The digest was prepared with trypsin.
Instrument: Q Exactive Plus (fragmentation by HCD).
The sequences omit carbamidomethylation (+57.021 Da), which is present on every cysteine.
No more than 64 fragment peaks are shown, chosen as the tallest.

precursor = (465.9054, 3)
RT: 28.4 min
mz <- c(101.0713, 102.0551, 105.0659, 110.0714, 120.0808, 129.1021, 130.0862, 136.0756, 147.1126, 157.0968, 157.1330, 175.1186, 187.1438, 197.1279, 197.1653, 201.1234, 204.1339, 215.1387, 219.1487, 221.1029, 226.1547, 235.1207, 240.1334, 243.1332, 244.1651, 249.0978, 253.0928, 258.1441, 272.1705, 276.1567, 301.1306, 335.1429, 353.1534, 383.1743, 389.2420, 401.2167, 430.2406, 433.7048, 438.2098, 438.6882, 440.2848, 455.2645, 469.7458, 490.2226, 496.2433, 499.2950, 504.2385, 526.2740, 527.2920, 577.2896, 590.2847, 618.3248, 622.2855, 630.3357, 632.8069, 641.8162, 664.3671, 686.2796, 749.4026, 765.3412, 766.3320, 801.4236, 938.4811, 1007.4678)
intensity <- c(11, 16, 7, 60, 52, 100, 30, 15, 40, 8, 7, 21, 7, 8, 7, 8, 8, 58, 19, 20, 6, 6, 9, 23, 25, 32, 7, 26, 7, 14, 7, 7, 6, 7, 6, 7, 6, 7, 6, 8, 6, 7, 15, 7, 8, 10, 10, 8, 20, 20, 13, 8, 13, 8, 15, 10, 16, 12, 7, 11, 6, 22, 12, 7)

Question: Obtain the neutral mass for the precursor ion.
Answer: 1394.694 Da, calculated as (m/z − 1.00728) × 3.

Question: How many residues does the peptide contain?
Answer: Its length is 11 residues.

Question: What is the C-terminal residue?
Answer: That is lysine (K).

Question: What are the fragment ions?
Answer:
- y(1) +K, 147.1126
- y(2) +E, 276.1567
- y(3) +I, 389.2420
- y(5) +FQ, 664.3671
- y(6) +H, 801.4236
- y(6)²⁺, 401.2167
- y(7) +H, 938.4811
- y(7)²⁺, 469.7458
- y(9)²⁺ +SQ, 577.2896
- y(10)²⁺ +E, 641.8162
- b(2) +LE, 243.1332
- b(8), 1007.4678
- b(8)²⁺, 504.2385
- y(1)-H2O, 129.1021
- y(1)-NH3, 130.0862
- y(2)-H2O, 258.1441
- y(4)-H2O, 499.2950
- y(10)-H2O²⁺, 632.8069
- a(2), 215.1387
- int(HFQI), 526.2740
- imm(Q), 101.0713
- imm(E), 102.0551
- imm(H), 110.0714
- imm(F), 120.0808

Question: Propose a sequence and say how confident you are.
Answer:
1. LESQHHFQIEK: 99%

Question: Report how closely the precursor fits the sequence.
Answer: Since the calculated m/z is 465.9054, the error works out to +0.1 ppm.

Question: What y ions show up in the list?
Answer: y1, y2, y3, y5, y6, y7, y9 and y10.

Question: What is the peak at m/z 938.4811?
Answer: The peak at m/z 938.4811 is assigned to y(7), which represents the last 7 residues (HHFQIEK), charge 1+.

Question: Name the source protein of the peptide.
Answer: Threonine synthase-like 1 (THNSL1, Q8IYQ7), residues 594 to 604.